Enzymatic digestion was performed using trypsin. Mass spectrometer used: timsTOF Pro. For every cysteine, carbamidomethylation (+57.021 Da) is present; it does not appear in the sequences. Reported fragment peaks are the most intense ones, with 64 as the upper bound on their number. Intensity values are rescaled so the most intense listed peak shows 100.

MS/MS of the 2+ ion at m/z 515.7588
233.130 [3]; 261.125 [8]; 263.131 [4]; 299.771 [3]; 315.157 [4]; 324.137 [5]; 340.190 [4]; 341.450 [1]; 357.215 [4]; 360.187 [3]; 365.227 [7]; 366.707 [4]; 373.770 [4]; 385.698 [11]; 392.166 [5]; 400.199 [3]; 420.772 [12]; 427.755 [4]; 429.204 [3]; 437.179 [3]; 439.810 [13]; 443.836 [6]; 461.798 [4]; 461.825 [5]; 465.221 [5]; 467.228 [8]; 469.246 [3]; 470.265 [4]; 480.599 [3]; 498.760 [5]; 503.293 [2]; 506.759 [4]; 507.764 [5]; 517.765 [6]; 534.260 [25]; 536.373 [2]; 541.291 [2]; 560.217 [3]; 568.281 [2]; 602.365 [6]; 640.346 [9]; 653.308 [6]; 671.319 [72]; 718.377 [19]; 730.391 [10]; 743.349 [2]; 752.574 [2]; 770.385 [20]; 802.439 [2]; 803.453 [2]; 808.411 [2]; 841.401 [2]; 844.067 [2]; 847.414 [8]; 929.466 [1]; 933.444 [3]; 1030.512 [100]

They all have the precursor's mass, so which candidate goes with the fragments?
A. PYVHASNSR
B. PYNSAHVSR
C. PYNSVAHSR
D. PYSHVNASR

A, i.e. PYVHASNSR.

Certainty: 98%
Labelled peaks: y5 (534.260), y6 +H (671.319), y7 +V (770.385), y7(2+) (385.698), y8 +Y (933.444), y8(2+) (467.228), b2 +PY (261.125), b3 +V (360.187), b5 +HA (568.281), y6-H2O (653.308), a2 (233.130), parent-H2O(2+) (506.759)